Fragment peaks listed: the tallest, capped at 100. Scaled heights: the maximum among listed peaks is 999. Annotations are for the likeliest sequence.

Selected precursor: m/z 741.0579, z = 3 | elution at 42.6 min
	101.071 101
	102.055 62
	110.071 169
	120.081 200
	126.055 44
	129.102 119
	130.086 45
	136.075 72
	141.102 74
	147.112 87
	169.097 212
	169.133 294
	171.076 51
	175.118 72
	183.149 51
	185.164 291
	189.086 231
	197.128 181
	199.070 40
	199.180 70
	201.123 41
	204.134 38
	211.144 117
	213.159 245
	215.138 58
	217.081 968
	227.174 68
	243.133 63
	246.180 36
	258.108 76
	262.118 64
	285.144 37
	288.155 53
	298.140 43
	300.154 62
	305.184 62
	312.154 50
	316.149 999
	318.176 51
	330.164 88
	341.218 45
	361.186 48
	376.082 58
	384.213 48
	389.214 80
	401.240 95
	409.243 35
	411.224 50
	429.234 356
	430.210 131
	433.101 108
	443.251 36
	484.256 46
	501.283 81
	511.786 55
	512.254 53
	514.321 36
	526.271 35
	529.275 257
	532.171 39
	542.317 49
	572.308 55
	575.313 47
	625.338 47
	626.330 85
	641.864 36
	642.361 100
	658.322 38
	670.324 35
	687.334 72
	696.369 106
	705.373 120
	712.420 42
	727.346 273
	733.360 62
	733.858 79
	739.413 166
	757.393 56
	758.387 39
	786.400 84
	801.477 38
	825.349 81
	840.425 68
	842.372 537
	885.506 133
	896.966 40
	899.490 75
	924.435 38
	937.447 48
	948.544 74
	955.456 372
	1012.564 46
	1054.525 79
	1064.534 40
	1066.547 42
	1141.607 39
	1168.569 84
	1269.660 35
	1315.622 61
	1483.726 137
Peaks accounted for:
  102.055 imm E
  110.071 imm H
  120.081 imm F
  129.102 y1-H2O
  130.086 y1-NH3
  141.102 internal-PA-CO
  147.112 y1
  169.097 internal-PA
  169.133 internal-PV-CO
  183.149 internal-LP-CO
  185.164 internal-VI-CO
  189.086 a2
  197.128 internal-PV
  199.070 b2-H2O
  199.180 internal-IL-CO
  211.144 internal-LP
  213.159 internal-VI
  217.081 b2
  227.174 internal-IL
  262.118 internal-FN
  288.155 a3
  298.140 b3-H2O
  316.149 b3
  318.176 y3
  361.186 internal-FNV
  389.214 y4
  401.240 a4
  411.224 b4-H2O
  429.234 b4
  430.210 internal-PAFN
  514.321 a5
  526.271 y5
  529.275 internal-PAFNV
  542.317 b5
  626.330 internal-PVPAFN
  642.361 internal-PAFNVI
  658.322 y13 2+
  670.324 y7
  727.346 y8
  733.360 y15-H2O 2+
  733.858 y15-NH3 2+
  825.349 y9-NH3
  840.425 y17 2+
  842.372 y9
  896.966 y18 2+
  937.447 y10-H2O
  955.456 y10
  1054.525 y11
  1168.569 y12
  1483.726 y15
Likeliest peptide: SEVILPVPAFNVIN(+0.98)GGSHAGNK
Match probability: 99%
Modified residues: deamidation on N14 | Formula: C99H157N27O31 | Theoretical neutral mass: 2220.1539 Da | Error: -0.9 ppm | Explained intensity: 72% | Backbone bonds with an ion: 16 of 21 | Protein: Alpha-enolase (ENO1, P06733) | Species: Homo sapiens | Neutral mass: 2220.152 Da

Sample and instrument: Derived from Homo sapiens. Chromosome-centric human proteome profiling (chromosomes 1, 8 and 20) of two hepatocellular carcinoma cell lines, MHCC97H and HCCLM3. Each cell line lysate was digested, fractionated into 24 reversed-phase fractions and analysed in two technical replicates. Sample details: run type: fraction series; strain: MHCC97H; material: cells; health: hepatocellular carcinoma; method: Q Exactive, data-dependent LC-MS/MS. The fragments were produced by HCD.